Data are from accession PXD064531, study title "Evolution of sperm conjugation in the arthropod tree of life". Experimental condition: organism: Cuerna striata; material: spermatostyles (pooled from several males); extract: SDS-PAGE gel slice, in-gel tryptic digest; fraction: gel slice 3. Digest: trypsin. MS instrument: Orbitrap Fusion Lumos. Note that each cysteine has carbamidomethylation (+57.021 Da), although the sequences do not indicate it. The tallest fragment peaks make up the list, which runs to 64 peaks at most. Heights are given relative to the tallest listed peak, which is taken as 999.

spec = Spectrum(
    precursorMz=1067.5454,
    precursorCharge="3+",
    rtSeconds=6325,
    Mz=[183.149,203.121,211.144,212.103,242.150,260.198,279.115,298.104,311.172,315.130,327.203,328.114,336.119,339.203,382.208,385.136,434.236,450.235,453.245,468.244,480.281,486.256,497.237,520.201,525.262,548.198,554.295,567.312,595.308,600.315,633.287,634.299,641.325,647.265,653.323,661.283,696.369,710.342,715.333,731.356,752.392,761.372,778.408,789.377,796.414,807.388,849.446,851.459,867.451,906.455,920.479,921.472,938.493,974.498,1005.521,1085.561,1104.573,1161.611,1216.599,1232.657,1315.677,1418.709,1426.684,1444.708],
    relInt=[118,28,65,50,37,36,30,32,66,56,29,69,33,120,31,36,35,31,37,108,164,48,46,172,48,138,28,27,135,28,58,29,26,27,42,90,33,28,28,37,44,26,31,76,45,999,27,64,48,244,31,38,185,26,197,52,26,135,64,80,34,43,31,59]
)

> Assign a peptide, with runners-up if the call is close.
ELKDPNVAAFMVEPIQGEAGVVVPDDGYLK, probability 0.99

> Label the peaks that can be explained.
internal-PI-CO at 183.15, internal-PI at 211.14, internal-PN at 212.10, internal-IQ at 242.15, y_2 at 260.20, internal-FM at 279.12, internal-PNV at 311.17, internal-QGE at 315.13, internal-AGVV at 327.20, internal-PDD at 328.11, internal-DGY at 336.12, internal-PIQ at 339.20, internal-PNVA at 382.21, internal-PDDG at 385.14, b_8^2 at 434.24, internal-PNVAA at 453.25, b_4-H2O at 468.24, y_4 at 480.28, b_4 at 486.26, internal-PDDGY at 548.20, y_5 at 595.31, internal-PNVAAF at 600.32, internal-PDDGYL at 661.28, y_6 at 710.34, b_7-H2O at 778.41, y_7-H2O at 789.38, b_7 at 796.41, y_7 at 807.39, b_8-H2O at 849.45, b_8 at 867.45, y_8 at 906.46, b_17^2 at 920.48, b_9-NH3 at 921.47, b_9 at 938.49, y_9 at 1005.52, b_10 at 1085.56, y_10 at 1104.57, y_11 at 1161.61, b_11 at 1216.60, y_12 at 1232.66, b_12 at 1315.68, y_14 at 1418.71, b_13-H2O at 1426.68, b_13 at 1444.71